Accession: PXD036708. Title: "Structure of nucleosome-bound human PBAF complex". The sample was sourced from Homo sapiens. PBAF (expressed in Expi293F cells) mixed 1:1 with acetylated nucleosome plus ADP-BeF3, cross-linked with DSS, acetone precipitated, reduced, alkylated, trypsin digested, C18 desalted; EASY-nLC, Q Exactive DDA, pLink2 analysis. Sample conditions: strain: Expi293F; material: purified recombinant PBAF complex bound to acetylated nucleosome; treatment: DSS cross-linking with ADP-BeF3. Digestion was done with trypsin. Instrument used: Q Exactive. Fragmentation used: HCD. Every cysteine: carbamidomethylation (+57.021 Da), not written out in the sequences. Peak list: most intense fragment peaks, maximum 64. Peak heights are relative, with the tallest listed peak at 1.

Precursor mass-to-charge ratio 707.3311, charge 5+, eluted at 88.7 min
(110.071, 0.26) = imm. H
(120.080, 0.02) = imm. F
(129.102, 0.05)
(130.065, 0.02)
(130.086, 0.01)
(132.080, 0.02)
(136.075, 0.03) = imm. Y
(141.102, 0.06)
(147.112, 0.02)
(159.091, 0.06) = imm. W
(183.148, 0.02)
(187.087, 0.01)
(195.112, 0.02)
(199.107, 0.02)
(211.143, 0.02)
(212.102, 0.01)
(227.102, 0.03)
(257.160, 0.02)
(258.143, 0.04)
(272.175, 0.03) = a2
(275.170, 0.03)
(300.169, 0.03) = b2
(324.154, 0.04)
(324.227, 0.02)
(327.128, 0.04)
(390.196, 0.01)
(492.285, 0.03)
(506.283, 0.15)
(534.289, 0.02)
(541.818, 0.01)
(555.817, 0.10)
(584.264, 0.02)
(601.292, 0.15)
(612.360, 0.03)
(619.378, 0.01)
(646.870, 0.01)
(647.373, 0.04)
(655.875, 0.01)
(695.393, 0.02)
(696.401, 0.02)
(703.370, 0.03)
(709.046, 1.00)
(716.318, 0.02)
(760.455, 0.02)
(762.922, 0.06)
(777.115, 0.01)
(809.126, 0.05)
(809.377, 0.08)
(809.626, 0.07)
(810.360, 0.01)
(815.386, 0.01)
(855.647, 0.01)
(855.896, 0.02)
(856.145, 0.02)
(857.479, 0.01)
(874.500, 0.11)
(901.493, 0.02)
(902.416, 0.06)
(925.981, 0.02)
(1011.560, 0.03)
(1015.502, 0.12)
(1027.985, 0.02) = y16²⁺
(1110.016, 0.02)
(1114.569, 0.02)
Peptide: LWEDSAGEKWLYGCWFYRPNETFHLATR
Conf.: 0.60
Other candidates: another sequence or form (confidence 0.40)
Neutral mass: 3531.619 Da